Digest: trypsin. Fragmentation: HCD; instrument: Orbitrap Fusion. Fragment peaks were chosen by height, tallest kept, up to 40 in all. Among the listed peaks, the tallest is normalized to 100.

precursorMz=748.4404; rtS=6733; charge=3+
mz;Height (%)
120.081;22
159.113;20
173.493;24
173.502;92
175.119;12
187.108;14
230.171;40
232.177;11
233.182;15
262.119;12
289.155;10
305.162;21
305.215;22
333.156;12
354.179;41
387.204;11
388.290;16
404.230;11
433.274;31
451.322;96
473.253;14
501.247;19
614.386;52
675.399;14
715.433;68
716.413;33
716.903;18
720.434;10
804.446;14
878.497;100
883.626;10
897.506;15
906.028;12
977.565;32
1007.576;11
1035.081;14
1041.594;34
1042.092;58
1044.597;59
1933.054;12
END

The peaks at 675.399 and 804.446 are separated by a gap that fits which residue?
The spacing comes out at 129.047. That corresponds to glutamate (E), residue mass 129.043.

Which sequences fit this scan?
(tmtpro)-QLEEAENELK(tmtpro)K(tmtpro)
Assignment confidence: 0.99

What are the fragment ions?
  451.322 y1+
  883.626 y2+
  906.028 y10++
  433.274 b1+
  675.399 b3+
  804.446 b4+
  897.506 y10-NH3++
  305.215 cleaved tag

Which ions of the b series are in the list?
b1, b3 and b4.

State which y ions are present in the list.
y1, y2 and y10.

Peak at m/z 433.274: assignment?
It is b1+ at m/z 433.274: the first residue (Q), charge 1+.